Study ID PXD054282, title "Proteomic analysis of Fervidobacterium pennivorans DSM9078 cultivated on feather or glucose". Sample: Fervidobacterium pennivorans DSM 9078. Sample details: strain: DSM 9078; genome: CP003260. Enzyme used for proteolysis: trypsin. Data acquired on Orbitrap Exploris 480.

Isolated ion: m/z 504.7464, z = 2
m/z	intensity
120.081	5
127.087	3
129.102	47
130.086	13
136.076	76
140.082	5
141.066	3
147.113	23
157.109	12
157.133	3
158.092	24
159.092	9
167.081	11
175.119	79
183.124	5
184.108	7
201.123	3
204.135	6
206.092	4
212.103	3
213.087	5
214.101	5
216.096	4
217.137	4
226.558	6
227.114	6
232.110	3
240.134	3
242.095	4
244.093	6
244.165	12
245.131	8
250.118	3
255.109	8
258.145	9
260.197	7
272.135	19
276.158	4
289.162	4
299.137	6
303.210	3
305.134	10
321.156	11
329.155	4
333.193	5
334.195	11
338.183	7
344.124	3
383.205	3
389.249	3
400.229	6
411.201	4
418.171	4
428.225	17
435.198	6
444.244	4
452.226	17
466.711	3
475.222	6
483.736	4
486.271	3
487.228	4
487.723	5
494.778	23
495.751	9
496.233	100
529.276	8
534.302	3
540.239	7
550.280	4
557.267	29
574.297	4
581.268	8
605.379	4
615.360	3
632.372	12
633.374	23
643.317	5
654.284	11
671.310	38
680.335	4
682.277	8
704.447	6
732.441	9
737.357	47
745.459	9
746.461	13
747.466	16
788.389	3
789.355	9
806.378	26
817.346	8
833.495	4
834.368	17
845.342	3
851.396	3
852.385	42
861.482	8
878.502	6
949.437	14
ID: RDGVENYR
Estimated confidence: 99%
Modifications: none | Elemental formula: C41H65N15O15 | Theoretical neutral mass: 1007.4785 Da | Precursor mass error: -0.2 ppm | Cleavages seen: 7 of 7 | Protein: NADH:ubiquinone oxidoreductase, NADH-binding (51 kD) subunit (Ferpe_0861, H9UBT2) | Protein's organism: Fervidobacterium pennivorans | Observed mass: 1007.478 Da
Identified fragments:
175.12 → y1
338.18 → y2
452.23 → y3
581.27 → y4
680.34 → y5
737.36 → y6
852.39 → y7
272.14 → b2
329.16 → b3
428.23 → b4
557.27 → b5
671.31 → b6
834.37 → b7
157.11 → y1-18
158.09 → y1-17
321.16 → y2-17
435.20 → y3-17
255.11 → b2-17
411.20 → b4-17
540.24 → b5-17
654.28 → b6-17
817.35 → b7-17
400.23 → a4
529.28 → a5
643.32 → a6
806.38 → a7
496.23 → precursor-17(2+)
216.10 → internal-EN-28
244.09 → internal-EN
136.08 → imm(Y)